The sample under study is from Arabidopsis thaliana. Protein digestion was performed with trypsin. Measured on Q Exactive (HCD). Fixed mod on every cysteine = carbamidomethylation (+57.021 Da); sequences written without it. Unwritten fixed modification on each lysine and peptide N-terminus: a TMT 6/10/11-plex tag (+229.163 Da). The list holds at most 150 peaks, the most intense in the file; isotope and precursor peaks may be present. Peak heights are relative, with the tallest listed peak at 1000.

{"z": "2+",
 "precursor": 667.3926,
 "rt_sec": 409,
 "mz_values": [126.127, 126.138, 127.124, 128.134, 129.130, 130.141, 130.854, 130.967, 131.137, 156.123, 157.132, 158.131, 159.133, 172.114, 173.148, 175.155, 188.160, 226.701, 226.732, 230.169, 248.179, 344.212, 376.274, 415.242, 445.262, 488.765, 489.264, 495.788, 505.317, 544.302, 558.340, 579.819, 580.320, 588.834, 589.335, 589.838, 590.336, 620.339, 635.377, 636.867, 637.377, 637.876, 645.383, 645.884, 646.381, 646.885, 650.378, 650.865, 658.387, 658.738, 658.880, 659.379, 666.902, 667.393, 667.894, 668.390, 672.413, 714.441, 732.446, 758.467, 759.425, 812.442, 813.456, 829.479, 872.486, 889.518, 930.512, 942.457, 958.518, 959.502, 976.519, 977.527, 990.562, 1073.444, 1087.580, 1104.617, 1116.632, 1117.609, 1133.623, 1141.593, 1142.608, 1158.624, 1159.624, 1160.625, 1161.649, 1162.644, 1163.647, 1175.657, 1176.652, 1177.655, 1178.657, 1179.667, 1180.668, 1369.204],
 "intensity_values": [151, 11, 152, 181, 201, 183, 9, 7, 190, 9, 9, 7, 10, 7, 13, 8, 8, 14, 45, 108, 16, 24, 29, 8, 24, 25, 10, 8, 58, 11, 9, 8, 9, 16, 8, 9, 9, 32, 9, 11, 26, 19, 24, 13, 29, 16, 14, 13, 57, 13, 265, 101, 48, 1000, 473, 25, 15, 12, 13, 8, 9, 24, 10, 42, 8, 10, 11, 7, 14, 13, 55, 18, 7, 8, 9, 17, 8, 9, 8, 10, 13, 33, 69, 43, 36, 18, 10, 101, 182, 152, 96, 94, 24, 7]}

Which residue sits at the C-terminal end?
That is lysine (K).

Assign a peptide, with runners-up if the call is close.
{"NTIRDEK": "99%"}

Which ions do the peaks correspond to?
126.127,tag reporter
127.124,tag reporter
128.134,tag reporter
129.130,tag reporter
130.141,tag reporter
131.137,tag reporter
230.169,tag ion
344.212,b1
376.274,y1
415.242,b5(2+)
445.262,b2
495.788,y6(2+)
505.317,y2
558.340,b3
620.339,y3
658.387,prec-18(2+)
658.880,prec-17(2+)
659.379,prec-17(2+) isotope
667.393,prec(2+)
667.894,prec(2+) isotope
668.390,prec(2+) 2nd isotope
714.441,b4
759.425,y4-17
812.442,b5-17
813.456,b5-17 isotope
829.479,b5
872.486,y5-17
889.518,y5
930.512,a6
958.518,b6
990.562,y6

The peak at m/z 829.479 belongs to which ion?
Ion: b5. m/z: 829.479. Corresponds to the first 5 residues (NTIRD), charge 1+.